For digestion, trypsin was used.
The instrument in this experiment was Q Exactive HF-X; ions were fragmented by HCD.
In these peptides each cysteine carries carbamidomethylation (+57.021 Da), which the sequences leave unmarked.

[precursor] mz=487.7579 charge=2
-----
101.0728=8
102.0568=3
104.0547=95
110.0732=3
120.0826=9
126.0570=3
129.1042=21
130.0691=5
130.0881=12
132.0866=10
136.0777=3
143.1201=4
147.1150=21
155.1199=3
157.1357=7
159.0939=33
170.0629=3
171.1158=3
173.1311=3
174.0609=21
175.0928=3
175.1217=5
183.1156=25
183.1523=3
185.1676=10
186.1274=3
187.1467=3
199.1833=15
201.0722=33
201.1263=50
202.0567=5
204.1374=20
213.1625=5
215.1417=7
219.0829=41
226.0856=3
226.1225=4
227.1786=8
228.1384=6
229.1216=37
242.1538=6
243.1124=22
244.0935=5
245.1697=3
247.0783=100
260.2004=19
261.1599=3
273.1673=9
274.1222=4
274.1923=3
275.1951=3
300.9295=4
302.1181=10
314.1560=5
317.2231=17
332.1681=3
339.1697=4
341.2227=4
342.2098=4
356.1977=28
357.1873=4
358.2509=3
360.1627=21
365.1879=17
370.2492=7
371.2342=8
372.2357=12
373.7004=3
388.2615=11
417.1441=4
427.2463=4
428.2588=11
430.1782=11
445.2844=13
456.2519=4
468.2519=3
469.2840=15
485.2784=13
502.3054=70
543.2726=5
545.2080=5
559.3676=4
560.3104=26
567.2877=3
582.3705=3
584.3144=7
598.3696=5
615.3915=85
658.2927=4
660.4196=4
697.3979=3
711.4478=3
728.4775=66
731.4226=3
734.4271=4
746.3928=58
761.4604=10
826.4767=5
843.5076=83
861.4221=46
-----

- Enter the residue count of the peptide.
  The peptide is 8 residues long.

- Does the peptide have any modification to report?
  No reportable modification.

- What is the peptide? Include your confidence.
  #1 LDWDQLGK: 99%

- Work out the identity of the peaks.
  101.0728 (immonium Q) | 129.1042 (y1-H2O) | 130.0881 (y1-NH3) | 147.1150 (y1) | 159.0939 (immonium W) | 186.1274 (y2-H2O) | 201.1263 (a2) | 204.1374 (y2) | 229.1216 (b2) | 317.2231 (y3) | 365.1879 (y6-NH3^2+) | 373.7004 (y6^2+) | 417.1441 (int. DWD) | 428.2588 (y4-NH3) | 430.1782 (int. WDQ) | 445.2844 (y4) | 545.2080 (int. DWDQ) | 560.3104 (y5) | 658.2927 (b5) | 746.3928 (y6) | 861.4221 (y7)
Probably mixed in: MDIINQLK [z=2] - 247.0783 (b2) | 260.2004 (y2) | 360.1627 (b3) | 388.2615 (y3) | 502.3054 (y4) | 615.3915 (y5) | 728.4775 (y6) | 843.5076 (y7)